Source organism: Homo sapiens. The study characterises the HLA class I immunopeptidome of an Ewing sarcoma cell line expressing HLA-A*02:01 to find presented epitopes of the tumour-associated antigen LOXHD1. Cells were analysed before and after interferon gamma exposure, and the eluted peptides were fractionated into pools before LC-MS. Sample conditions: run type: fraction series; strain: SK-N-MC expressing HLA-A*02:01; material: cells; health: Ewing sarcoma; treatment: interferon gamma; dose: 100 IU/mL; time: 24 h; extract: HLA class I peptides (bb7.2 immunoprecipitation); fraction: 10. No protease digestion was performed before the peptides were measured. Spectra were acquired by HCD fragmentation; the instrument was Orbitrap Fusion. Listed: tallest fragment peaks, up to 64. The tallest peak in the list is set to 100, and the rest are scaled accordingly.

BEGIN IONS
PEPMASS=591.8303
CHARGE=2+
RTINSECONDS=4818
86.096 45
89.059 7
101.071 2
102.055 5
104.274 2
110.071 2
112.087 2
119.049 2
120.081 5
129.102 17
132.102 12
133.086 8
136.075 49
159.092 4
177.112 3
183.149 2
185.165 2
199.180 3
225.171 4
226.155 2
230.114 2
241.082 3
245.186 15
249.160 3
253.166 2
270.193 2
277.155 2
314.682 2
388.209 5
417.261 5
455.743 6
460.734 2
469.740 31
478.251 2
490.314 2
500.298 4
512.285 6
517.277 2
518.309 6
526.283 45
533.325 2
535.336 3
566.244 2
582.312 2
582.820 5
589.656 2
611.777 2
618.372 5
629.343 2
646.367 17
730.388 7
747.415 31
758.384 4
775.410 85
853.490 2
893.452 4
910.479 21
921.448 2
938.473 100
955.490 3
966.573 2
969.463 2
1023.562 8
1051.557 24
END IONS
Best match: RLFTQEYIL
Estimated probability: 0.99
Mods: none; Theoretical neutral mass: 1181.6445 Da; Precursor mass error: +1.3 ppm; Bonds covered: 7 of 8; Source protein: C-Maf-inducing protein (CMIP, Q8IY22); Species: Homo sapiens; Observed mass: 1181.646 Da
Matched peaks: 86.096 is immonium L/I; 101.071 is immonium Q; 102.055 is immonium E; 112.087 is immonium R-NH3; 120.081 is immonium F; 132.102 is y1+; 136.075 is immonium Y; 230.114 is int. TQ; 245.186 is y2+; 249.160 is int. YI-CO; 253.166 is b2-NH3+; 270.193 is b2+; 277.155 is int. YI; 314.682 is b5-H2O++; 388.209 is b6++; 417.261 is b3+; 460.734 is b7-H2O++; 469.740 is b7++; 490.314 is a4+; 500.298 is b4-H2O+; 517.277 is b8-H2O++; 518.309 is b4+; 526.283 is b8++; 582.820 is precursor-H2O++; 618.372 is a5+; 629.343 is b5-NH3+; 646.367 is b5+; 747.415 is a6+; 758.384 is b6-NH3+; 775.410 is b6+; 910.479 is a7+; 921.448 is b7-NH3+; 938.473 is b7+; 1023.562 is a8+; 1051.557 is b8+